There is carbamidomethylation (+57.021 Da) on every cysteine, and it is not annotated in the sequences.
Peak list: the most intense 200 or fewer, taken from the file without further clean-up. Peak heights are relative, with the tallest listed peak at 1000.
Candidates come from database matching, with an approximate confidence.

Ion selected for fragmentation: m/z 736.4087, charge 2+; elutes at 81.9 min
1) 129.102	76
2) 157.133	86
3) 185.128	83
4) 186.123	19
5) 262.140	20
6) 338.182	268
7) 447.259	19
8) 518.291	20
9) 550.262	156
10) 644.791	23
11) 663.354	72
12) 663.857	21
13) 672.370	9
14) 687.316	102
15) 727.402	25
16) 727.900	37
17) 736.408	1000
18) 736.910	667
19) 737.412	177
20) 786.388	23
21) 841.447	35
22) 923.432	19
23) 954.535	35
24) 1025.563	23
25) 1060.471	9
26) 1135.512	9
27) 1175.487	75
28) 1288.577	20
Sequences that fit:
1. RDDEIIVIAGKDK (90%)
Modified residues: none; Calculated monoisotopic mass: 1470.8042 Da; Precursor error: -0.9 ppm; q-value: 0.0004; Source protein: Large ribosomal subunit protein uL24 (rplX, Q88QM4); Position in protein: 6-18; Neutral mass: 1470.803 Da; Order taken from the database: R1-V7, G10-K11
Labelled peaks: {"129.102": "y1-H2O", "262.140": "y2", "447.259": "y4", "518.291": "y5", "663.354": "b12^2+", "663.857": "b12^2+ iso1", "727.402": "precursor-H2O^2+", "727.900": "precursor-NH3^2+", "736.408": "precursor^2+", "736.910": "precursor^2+ iso1", "737.412": "precursor^2+ iso2", "841.447": "b7", "954.535": "b8", "1025.563": "b9"}
Further peaks fit a co-eluting peptide: AIIDNCVHPDYR (2+, m/z 736.85): b2 185.128, y2 338.182, y4 550.262, b6 687.316, y6 786.388, y8 1060.471, y9 1175.487, y10 1288.577

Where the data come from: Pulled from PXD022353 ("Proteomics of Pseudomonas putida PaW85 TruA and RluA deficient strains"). Organism of origin: Pseudomonas putida KT2440. Sample conditions: strain: PaW85 (KT2440 isogenic); material: whole cells; genotype: wild type; medium: M9 glucose + casamino acids; time: mid-log phase. Peptides were produced with trypsin as the protease. Instrument for these spectra: LTQ Orbitrap XL.